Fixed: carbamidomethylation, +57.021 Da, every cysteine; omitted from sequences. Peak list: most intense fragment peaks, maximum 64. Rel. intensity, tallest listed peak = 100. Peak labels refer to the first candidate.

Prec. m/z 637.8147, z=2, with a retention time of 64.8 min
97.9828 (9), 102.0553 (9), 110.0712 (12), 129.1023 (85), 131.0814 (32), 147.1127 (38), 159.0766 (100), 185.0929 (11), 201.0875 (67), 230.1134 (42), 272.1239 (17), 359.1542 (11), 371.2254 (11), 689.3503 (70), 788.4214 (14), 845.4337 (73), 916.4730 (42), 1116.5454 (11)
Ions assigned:
147.1127	y1 +K
689.3503	y6
788.4214	y7 +V
845.4337	y8 +G
916.4730	y9 +A
1116.5454	y11 +AE
159.0766	b2 +SA
230.1134	b3 +A
359.1542	b4 +E
129.1023	y1-H2O
371.2254	y3-NH3
131.0814	a2
201.0875	internal AE
272.1239	internal AAE
102.0553	E immonium
Hits:
1) SAAEAGVGEDQIK, probability 99%
PTMs: none
Theoretical neutral mass: 1273.6150 Da
Precursor mass error: -0.1 ppm
Explained intensity: 95%
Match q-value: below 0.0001
From protein: Spectrin alpha chain (spc-1, Q21408)
Species: Caenorhabditis elegans
Stretches of unproven order: S1-A2, G8-I12

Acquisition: The sample was obtained from Caenorhabditis elegans. Recorded for this sample: material: whole animals, neuronal proteins labelled by TurboID; genotype: pan-neuronal pkc-1(A160E) gain of function; pan-neuronal TurboID; time: young adult; extract: streptavidin-enriched proteins, total peptides. The protein sample was treated with trypsin for digestion. Peptides were fragmented with HCD and the spectra were recorded on Q Exactive HF.